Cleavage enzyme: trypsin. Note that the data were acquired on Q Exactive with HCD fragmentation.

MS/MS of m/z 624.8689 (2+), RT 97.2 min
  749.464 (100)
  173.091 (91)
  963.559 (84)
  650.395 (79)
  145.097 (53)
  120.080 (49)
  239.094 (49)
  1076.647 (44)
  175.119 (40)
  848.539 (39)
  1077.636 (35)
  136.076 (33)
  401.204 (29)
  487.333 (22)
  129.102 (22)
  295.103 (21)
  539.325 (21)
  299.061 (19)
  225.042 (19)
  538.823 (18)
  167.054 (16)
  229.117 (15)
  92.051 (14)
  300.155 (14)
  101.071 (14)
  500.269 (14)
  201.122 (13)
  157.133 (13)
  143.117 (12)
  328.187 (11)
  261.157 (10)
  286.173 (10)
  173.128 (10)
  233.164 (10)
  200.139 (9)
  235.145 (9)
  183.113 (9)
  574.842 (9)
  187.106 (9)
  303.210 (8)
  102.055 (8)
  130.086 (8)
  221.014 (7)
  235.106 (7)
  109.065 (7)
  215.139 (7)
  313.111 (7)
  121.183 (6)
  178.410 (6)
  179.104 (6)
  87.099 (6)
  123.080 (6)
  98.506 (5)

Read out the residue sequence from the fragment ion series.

The precursor is at m/z 624.8689, its charge is 2+, and its neutral mass is 1247.723 Da.

We read the y series from the C-terminus, starting from water plus a proton (19.018):
y1 175.119: +156.101 = R
y2 303.210: +128.091 = K
y4 487.333: +184.123 = a mass that would fit A + L/I
y5 650.395: +163.062 = Y
y6 749.464: +99.069 = V
y7 848.539: +99.075 = V
y8 963.559: +115.020 = D
y9 1076.647: +113.088 = L/I
Taking the last y ion from MH+ leaves 172.08 = a mass that would fit A + T

Beginning at a proton (1.007), read the b ions from the N-terminus:
b2 173.091: +172.084 = a mass that would fit A + T
b3 286.173: +113.082 = L/I
b4 401.204: +115.031 = D
b5 500.269: +99.065 = V

From these steps alone: <172.084>LDVVY<184.123>KR. L is written for L/I.

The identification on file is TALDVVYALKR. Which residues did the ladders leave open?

- TA: calculated 172.085, observed 172.084
- AL: calculated 184.121, observed 184.123
Calculated mass 1247.724 Da; observed 1247.723 Da.

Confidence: 99%
Ions assigned: 749.46 [y6] | 173.09 [b2] | 963.56 [y8] | 650.40 [y5] | 145.10 [a2] | 1076.65 [y9] | 175.12 [y1] | 848.54 [y7] | 136.08 [Imm-Y] | 401.20 [b4] | 487.33 [y4] | 539.33 [y9²⁺ isotope] | 538.82 [y9²⁺] | 229.12 [int LD] | 300.16 [int ALD] | 500.27 [b5] | 201.12 [int LD-CO] | 328.19 [int LDV] | 286.17 [b3] | 303.21 [y2] | 235.11 [int YA]